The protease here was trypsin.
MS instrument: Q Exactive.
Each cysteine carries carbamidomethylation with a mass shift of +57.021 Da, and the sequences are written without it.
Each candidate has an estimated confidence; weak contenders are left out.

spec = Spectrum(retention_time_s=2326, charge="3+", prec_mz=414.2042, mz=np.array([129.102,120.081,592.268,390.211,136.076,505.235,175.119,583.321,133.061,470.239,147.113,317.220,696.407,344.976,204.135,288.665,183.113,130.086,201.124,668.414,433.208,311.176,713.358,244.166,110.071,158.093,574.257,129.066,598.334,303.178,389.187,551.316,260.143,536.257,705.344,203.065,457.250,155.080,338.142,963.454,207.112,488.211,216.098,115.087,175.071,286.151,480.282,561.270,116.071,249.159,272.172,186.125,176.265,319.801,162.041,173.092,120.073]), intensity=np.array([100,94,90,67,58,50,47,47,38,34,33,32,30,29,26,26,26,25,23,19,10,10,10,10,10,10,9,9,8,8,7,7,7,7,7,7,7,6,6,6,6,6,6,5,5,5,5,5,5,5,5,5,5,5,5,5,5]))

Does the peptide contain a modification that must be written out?
None to report.

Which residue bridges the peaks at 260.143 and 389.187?
The interval measures 129.044 and matches glutamate (E), residue mass 129.043.

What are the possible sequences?
MKEFLSDSQR (98%)

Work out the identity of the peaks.
immonium F at 120.081 | y1-NH3 at 158.093 | y1 at 175.119 | b2 at 260.143 | y2-NH3 at 286.151 | y2 at 303.178 | b3 at 389.187 | y3 at 390.211 | y4-NH3 at 488.211 | y4 at 505.235 | b4 at 536.257 | y5-H2O at 574.257 | y5 at 592.268 | y8-H2O at 963.454
Probable second peptide in the scan: MKETAEAYLGK [z=3] - y1 at 147.113 | y2 at 204.135 | y3 at 317.220 | y4 at 480.282 | y5 at 551.316 | b5 at 561.270